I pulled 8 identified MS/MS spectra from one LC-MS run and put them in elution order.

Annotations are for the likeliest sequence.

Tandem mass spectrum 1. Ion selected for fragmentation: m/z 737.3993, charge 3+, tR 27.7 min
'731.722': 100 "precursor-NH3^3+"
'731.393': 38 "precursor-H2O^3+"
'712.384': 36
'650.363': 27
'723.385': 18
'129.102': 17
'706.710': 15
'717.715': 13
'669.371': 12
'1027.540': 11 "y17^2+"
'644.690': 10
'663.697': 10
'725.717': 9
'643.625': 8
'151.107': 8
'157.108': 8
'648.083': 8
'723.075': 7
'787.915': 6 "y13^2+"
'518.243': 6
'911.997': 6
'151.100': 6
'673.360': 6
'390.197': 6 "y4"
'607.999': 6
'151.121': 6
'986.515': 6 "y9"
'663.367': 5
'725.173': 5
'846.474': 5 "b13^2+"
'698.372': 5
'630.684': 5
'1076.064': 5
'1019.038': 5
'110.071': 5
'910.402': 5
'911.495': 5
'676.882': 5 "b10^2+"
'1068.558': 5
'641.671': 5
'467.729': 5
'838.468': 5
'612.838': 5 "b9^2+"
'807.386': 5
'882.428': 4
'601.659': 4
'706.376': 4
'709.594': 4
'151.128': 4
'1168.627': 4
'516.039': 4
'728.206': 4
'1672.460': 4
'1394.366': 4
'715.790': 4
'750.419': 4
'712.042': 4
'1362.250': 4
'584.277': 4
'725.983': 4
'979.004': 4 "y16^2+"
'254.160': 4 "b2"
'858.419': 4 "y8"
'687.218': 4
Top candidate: RPPRERRFEKPLEEKGEG, fairly confident
Residues whose order the peaks leave open: P3-E5, R6-E9, P11-E13, K15-G18

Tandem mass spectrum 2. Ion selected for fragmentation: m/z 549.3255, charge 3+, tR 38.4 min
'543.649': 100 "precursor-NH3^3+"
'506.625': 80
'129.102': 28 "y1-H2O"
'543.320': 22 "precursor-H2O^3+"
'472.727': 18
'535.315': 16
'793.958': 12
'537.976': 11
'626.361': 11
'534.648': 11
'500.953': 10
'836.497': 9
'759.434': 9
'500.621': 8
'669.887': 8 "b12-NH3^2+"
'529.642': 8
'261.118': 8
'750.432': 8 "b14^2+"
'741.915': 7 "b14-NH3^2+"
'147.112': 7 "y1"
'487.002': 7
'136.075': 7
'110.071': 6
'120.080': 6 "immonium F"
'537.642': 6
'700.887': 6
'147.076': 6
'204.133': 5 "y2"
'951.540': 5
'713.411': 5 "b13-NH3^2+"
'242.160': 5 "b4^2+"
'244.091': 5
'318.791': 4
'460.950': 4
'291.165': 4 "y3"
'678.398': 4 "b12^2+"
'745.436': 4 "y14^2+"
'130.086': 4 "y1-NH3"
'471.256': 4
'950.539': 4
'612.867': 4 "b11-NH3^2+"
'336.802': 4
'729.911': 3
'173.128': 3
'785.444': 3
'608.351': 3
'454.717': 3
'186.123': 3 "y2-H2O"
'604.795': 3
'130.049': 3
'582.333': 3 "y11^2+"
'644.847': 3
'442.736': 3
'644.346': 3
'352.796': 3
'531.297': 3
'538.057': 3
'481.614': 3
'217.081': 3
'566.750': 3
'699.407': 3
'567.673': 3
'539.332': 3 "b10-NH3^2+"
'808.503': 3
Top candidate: RIGRLVTRAAFNSGK, fairly confident
Residues whose order the peaks leave open: I2-R4, L5-N12

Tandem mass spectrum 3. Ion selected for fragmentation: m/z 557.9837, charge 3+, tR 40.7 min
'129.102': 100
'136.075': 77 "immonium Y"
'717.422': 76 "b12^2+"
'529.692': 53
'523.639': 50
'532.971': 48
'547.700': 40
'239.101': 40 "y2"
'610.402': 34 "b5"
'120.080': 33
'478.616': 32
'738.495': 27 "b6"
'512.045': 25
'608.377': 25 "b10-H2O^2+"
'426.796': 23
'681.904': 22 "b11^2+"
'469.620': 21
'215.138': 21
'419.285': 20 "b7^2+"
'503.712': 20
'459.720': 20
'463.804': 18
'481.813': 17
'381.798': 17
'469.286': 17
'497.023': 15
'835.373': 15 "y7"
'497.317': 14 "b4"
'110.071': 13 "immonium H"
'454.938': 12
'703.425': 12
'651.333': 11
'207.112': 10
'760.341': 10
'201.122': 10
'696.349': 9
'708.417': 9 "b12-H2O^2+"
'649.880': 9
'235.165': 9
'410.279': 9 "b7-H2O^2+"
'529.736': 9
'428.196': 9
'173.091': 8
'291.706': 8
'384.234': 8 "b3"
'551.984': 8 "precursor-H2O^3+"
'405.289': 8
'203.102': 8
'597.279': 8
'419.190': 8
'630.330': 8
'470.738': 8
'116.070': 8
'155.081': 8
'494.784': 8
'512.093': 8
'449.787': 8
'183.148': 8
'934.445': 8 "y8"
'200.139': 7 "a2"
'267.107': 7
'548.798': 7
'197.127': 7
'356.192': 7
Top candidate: INRIIKVMKHEAYG, confident
Residues whose order the peaks leave open: I1-R3, M8-E11, Y13-G14

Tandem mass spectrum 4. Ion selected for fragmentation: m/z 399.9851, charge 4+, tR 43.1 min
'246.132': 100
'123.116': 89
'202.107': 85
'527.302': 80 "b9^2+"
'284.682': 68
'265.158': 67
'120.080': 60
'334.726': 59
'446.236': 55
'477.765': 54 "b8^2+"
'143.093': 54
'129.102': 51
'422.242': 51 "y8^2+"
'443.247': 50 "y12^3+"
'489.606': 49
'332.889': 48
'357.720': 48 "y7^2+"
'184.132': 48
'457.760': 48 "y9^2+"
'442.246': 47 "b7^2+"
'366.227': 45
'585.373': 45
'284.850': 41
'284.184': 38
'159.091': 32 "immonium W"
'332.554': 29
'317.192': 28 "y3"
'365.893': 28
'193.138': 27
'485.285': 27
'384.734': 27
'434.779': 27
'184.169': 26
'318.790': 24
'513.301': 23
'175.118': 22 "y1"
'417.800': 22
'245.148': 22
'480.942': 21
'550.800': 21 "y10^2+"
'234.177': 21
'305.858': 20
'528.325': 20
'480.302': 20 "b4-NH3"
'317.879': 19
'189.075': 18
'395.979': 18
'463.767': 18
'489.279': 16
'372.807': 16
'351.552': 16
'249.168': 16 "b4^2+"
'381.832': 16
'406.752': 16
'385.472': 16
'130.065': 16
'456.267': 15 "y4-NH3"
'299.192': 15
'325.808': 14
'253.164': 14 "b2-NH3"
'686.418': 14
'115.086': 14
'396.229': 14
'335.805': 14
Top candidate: LRARWAEAVARAAR, confident
Residues whose order the peaks leave open: L1-R2, A3-R4, A10-R11

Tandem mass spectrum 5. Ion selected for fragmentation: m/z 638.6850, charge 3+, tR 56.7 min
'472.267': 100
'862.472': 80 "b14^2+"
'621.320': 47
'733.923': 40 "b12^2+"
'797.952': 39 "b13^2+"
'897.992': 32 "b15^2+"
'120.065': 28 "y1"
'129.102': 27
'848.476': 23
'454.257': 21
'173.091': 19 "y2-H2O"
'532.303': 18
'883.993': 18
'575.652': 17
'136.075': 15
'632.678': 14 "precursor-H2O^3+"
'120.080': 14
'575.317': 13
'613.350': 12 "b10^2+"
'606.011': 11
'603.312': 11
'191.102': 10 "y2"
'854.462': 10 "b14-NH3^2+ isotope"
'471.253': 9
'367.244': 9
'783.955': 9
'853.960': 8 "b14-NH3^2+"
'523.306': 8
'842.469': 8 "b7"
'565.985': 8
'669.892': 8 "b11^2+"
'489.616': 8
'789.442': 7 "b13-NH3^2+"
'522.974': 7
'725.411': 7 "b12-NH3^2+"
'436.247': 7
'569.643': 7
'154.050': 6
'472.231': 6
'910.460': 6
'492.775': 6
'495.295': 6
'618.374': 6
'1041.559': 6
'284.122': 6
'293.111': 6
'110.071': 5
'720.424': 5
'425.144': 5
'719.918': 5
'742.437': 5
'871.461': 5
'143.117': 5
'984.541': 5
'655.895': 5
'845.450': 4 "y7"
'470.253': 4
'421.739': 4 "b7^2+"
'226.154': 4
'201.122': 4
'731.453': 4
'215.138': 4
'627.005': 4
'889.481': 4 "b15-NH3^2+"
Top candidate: KDRIISEINRLQQEAT, confident
Residues whose order the peaks leave open: K1-E7, I8-N9

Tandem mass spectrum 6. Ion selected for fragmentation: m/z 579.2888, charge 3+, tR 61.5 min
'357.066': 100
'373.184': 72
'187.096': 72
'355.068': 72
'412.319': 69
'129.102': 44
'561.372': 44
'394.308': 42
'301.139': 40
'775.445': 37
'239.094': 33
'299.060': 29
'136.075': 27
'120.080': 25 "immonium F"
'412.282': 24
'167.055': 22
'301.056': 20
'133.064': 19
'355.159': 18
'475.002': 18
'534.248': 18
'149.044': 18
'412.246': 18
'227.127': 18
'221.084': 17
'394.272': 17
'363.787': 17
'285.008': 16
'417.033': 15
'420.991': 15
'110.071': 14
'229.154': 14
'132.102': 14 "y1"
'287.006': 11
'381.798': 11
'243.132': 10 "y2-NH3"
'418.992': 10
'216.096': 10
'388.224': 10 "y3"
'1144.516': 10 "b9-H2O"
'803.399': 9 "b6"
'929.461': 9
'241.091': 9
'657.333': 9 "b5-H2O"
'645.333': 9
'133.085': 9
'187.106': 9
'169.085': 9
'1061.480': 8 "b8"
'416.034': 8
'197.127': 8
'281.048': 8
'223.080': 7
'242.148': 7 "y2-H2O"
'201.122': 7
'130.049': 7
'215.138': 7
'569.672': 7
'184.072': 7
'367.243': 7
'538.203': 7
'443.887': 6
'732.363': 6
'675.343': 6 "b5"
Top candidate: EERFLQEETVSQQI, fairly confident
Residues whose order the peaks leave open: E1-L5, T9-S11

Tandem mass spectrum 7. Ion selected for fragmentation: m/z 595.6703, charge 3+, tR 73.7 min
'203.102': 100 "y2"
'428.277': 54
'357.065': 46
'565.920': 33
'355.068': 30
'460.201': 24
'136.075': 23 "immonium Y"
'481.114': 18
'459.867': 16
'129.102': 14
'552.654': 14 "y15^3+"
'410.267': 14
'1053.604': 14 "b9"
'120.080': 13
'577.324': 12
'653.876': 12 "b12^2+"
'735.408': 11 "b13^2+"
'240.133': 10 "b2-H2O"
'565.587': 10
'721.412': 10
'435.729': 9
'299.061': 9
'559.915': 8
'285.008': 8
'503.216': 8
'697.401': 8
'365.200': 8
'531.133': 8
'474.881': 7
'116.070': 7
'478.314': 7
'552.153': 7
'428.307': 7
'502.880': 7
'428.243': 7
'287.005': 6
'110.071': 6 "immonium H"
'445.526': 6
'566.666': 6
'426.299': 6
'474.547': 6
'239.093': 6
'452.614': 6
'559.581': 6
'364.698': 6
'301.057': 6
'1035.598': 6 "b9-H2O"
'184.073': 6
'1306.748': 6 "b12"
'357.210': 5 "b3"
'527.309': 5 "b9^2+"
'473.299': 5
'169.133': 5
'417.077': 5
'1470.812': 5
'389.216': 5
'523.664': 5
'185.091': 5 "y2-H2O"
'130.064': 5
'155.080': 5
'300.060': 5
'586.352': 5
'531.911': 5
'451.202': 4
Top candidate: EKVYIIAHVPVGYLPS, fairly confident
Residues whose order the peaks leave open: K2-V3, Y4-V9, P10-G12, P15-S16

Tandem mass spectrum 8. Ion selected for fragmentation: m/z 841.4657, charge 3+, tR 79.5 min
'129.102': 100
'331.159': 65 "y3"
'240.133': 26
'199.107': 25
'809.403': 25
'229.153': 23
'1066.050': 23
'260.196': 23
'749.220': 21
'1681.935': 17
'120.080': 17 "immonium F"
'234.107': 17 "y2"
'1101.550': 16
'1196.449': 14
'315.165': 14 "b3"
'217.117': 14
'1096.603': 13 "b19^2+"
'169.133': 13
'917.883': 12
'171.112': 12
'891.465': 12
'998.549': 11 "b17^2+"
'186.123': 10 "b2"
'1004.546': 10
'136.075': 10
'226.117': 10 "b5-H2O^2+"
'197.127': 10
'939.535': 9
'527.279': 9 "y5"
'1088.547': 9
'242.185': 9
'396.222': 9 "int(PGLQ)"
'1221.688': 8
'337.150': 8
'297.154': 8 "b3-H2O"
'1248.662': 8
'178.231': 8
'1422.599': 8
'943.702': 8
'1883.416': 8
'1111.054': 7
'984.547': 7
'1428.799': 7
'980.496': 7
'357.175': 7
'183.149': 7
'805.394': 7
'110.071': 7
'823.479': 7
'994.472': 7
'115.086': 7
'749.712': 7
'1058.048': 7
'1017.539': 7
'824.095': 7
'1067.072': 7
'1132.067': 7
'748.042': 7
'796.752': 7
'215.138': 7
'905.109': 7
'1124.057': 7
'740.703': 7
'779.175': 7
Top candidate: GKEPGLQIWRVEKFDLVPVPTN, fairly confident
Residues whose order the peaks leave open: G1-K2, P4-V17, P18-V19, T21-N22

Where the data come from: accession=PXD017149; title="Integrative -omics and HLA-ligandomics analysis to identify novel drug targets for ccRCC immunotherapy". The specimen is from Homo sapiens. HLA class I (W6/32) and class II (Tü39, L243) peptide complexes immunoaffinity purified from tissue; peptides analysed by reversed-phase nanoLC-MS/MS on LTQ Orbitrap, five technical replicates per sample; Proteome Discoverer search, unspecific cleavage, 5% FDR. Sample details: material: tumor tissue; clinical group: clear cell renal cell carcinoma; extract: HLA class II peptides (Tü39 and L243 immunoprecipitation). The peptides were not produced by a protease digestion step. Spectra were recorded on LTQ Orbitrap using HCD fragmentation.